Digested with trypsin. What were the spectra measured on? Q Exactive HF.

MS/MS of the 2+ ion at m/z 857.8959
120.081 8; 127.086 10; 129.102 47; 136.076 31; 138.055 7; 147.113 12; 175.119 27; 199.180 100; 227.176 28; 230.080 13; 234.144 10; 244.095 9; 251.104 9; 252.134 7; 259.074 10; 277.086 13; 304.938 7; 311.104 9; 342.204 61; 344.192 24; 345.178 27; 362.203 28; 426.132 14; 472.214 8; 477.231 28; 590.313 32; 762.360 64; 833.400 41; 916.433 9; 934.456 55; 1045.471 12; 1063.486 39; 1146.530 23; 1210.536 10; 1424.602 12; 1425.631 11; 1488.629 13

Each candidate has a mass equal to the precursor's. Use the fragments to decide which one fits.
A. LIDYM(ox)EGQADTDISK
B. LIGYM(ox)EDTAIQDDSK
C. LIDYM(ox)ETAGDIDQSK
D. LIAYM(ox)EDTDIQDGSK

Selected: C, LIDYM(ox)ETAGDIDQSK.

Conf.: 99%
Identified fragments: y1-H2O (129.102); immonium Y (136.076); y1 (147.113); a2 (199.180); b2 (227.176); y2 (234.144); DQ internal (244.095); M(ox)E-H2O internal (259.074); M(ox)E internal (277.086); YM(ox) internal (311.104); b3 (342.204); y3-H2O (344.192); y3-NH3 (345.178); y3 (362.203); DYM(ox) internal (426.132); y4 (477.231); y5 (590.313); y7 (762.360); y8 (833.400); y9-H2O (916.433); y9 (934.456); y10-H2O (1045.471); y10 (1063.486); y11-CH4SO (1146.530); y11 (1210.536); y13 (1488.629)